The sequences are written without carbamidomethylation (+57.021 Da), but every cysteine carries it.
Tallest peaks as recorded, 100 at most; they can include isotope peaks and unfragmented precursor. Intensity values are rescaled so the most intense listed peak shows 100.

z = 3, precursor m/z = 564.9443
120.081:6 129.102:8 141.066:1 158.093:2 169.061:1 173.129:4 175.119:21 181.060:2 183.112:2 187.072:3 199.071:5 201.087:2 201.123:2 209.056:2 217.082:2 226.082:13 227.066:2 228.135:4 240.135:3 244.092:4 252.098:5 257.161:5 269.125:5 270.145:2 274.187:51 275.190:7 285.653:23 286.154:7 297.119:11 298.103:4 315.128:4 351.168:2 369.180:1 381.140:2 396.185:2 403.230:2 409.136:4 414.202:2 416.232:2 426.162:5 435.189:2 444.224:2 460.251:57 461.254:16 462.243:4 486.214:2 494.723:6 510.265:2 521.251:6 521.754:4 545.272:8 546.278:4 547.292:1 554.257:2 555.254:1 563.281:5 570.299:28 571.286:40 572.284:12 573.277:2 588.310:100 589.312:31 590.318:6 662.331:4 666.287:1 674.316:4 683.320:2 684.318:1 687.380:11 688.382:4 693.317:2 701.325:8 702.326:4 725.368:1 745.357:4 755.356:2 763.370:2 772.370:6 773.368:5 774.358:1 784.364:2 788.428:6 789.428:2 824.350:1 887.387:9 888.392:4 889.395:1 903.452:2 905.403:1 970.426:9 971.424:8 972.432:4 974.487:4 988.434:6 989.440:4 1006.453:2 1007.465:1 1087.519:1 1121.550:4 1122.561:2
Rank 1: ENAEKFADTVQGEVR
Est. probability: 0.99
PTMs: none; Monoisotopic mass: 1691.8115 Da; Precursor mass error: -0.2 ppm; Backbone bonds with an ion: 12 of 14; Protein match: Ketimine reductase mu-crystallin (CRYM, Q14894); Residues: 172-186; Taxon: Homo sapiens; Order not shown by the fragments: E1-N2, E4-K5
Matched peaks: 175.12 [y1+ +R]; 274.19 [y2+ +V]; 403.23 [y3+ +E]; 460.25 [y4+ +G]; 588.31 [y5+ +Q]; 687.38 [y6+ +V]; 788.43 [y7+ +T]; 903.45 [y8+ +D]; 974.49 [y9+ +A]; 1121.55 [y10+ +F]; 725.37 [y13++ +AEK]; 244.09 [b2+ +EN]; 315.13 [b3+ +A]; 905.40 [b8+]; 1006.45 [b9+ +T]; 158.09 [y1-NH3+]; 257.16 [y2-NH3+]; 570.30 [y5-H2O+]; 571.29 [y5-NH3+]; 285.65 [y5-H2O++]; 226.08 [b2-H2O+]; 227.07 [b2-NH3+]; 297.12 [b3-H2O+]; 298.10 [b3-NH3+]; 426.16 [b4-H2O+]; 554.26 [b5-H2O+]; 701.33 [b6-H2O+]; 351.17 [b6-H2O++]; 772.37 [b7-H2O+]; 887.39 [b8-H2O+]; 988.43 [b9-H2O+]; 494.72 [b9-H2O++]; 1087.52 [b10-H2O+]; 173.13 [int. TV-CO]; 183.11 [int. TV-H2O]; 187.07 [int. AD]; 199.07 [int. DT-H2O]; 201.09 [int. AE]; 201.12 [int. TV]; 217.08 [int. DT]; 228.14 [int. VQ]; 435.19 [int. FADT]; 120.08 [imm F]; 275.19 [y2+ M+1]; 286.15 [y5-H2O++ M+1]; 461.25 [y4+ M+1]; 589.31 [y5+ M+1]; 590.32 [y5+ M+2]; 688.38 [y6+ M+1]; 702.33 [b6-H2O+ M+1]; 773.37 [b7-H2O+ M+1]; 789.43 [y7+ M+1]; 888.39 [b8-H2O+ M+1]; 889.40 [b8-H2O+ M+2]; 989.44 [b9-H2O+ M+1]; 1007.47 [b9+ M+1]; 1122.56 [y10+ M+1]

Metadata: Sample organism: Homo sapiens. For digestion, trypsin was used. For these spectra the fragmentation method was HCD.